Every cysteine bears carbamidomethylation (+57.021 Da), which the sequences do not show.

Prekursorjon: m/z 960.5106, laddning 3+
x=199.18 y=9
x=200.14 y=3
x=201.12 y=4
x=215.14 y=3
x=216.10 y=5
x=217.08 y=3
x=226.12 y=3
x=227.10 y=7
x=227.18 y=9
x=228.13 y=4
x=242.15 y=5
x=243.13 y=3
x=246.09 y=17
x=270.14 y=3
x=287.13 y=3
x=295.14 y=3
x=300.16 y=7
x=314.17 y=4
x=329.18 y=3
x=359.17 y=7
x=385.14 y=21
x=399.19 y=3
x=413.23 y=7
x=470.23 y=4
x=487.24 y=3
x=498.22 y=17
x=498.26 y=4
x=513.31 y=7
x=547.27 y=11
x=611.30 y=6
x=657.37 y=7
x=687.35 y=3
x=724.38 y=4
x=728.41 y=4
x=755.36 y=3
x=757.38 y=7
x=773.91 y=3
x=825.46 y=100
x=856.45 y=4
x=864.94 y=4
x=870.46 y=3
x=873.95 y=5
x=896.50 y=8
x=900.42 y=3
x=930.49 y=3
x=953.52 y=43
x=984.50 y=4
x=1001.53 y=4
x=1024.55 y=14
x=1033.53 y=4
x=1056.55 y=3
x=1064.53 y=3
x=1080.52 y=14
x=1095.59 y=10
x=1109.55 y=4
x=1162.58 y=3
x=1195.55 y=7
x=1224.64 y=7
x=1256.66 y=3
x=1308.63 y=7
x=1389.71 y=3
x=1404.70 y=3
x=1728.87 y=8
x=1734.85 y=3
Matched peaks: 513.31 -> y5+ | 657.37 -> y7+ | 728.41 -> y8+ | 825.46 -> y9+ | 413.23 -> y9++ | 896.50 -> y10+ | 953.52 -> y11+ | 1024.55 -> y12+ | 1095.59 -> y13+ | 1224.64 -> y14+ | 246.09 -> b2+ | 359.17 -> b3+ | 487.24 -> b4+ | 687.35 -> b6+ | 1256.66 -> b11+ | 199.18 -> internal LI-CO | 200.14 -> internal NI-CO | 201.12 -> internal SL | 215.14 -> internal LE-CO | 216.10 -> internal QS | 226.12 -> internal GAP | 227.18 -> internal LI | 228.13 -> internal NI | 242.15 -> internal IQ | 243.13 -> internal LE | 287.13 -> internal SQA | 314.17 -> internal ALE | 329.18 -> internal IQS
Likeliest peptide: MNIQSLINDKVSQALEAAGAPAGSPAAVR
Match confidence: 99%
Chemical formula: C122H207N37O41S
Precursor error: +4.5 ppm
Bonds covered: 14 of 28
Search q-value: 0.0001
Neutral mass: 2878.510 Da
Residues whose order the peaks leave open: M1-N2, S5-L6, I7-V11, S12-L15, G23-S24, P25-R29
Looks chimeric with: GLIVNAGHGLTYHNVEAIAALPEIYELNIGHSIMGR [z=4] - 757.38 -> y7+ | 870.46 -> y8+ | 984.50 -> y9+ | 1728.87 -> y15+

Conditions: The sample is from Aliivibrio salmonicida LFI1238. Sample conditions: strain: LFI1238; medium: minimal medium with 1% beta-chitin as sole carbon source; time: mid-exponential phase. The protease used was trypsin. Spectra from Q Exactive, fragmentation method HCD.